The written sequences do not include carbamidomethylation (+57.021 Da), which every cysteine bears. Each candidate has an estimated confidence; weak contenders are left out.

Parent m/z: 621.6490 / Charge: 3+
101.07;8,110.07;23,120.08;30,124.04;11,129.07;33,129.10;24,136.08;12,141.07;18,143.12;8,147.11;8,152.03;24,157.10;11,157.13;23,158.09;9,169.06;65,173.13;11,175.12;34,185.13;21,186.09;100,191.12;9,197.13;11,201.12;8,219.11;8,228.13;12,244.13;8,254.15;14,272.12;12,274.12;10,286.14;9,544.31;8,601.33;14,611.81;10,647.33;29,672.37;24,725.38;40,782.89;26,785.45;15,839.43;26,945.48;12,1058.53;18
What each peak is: 175.12 -> y1, 611.81 -> y10^2, 647.33 -> y11^2, 725.38 -> y13^2, 782.89 -> y14^2, 839.43 -> y15^2, 186.09 -> b2, 1058.53 -> y9-17, 169.06 -> b2-17, 158.09 -> a2, 129.10 -> int GV-28, 157.10 -> int GV, 191.12 -> int AF-28, 219.11 -> int AF, 228.13 -> int GVA, 272.12 -> int DGV, 286.14 -> int LDG, 101.07 -> Imm-Q, 120.08 -> Imm-F
Candidate peptides:
1. GQLDGVAFSGTEQELRR (confidence 0.90)
Mass error: -1.6 ppm; Intensity explained: 60%; Cleavages seen: 6 of 16; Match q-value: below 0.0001; Taxon: Bordetella bronchiseptica; Order not fixed by the main ion series: G1-Q2, G5-V6, F8-R16

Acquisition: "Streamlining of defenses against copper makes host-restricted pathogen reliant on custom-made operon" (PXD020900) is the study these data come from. Material from Bordetella bronchiseptica was analysed. The sample: material: cells; medium: Stainer-Scholte medium. Protease used: trypsin. MS used: Q Exactive.